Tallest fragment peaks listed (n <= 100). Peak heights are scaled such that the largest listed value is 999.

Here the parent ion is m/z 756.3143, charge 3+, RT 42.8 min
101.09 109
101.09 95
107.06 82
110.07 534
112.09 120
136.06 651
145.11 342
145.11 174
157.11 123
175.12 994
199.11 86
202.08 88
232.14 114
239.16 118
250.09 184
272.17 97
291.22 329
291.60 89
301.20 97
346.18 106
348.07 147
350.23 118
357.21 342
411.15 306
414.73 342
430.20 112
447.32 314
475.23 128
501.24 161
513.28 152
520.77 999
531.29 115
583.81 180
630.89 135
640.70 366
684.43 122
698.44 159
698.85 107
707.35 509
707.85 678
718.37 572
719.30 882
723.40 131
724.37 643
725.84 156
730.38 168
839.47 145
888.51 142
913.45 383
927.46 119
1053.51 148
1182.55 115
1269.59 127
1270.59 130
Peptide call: [iTRAQ4plex]-SNEEDPES[Phospho]DPDDHEK[iTRAQ4plex]R
ID confidence: almost certain, 99%
Not ruled out: n/a
Monoisotopic mass: 2265.9267 Da; Mass error: -2.5 ppm; Matched intensity: 40%; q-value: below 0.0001; Protein: Intron Large complex component GCFC2 (Gcfc2, Q8BKT3); Species: Mus musculus; Precursor neutral mass: 2265.921 Da; Stretches of unproven order: E4-D5, P6-D9, P10-D11, H13-E14
Explained peaks: y7++ = 520.77; y1+ = 175.12; b5+ = 719.30; imm. H = 110.07; whole tag = 145.11; y5++ = 414.73; y4++ = 357.21; y2+ = 447.32; y11-H3PO4++ = 725.84; b3+ = 475.23; y1-H2O+ = 157.11; imm. R-NH3 = 112.09; b1+ = 232.14; b2+ = 346.18

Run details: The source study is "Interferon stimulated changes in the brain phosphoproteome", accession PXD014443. The specimen is from Mus musculus. Proteolysis: trypsin. Data acquired on Q Exactive.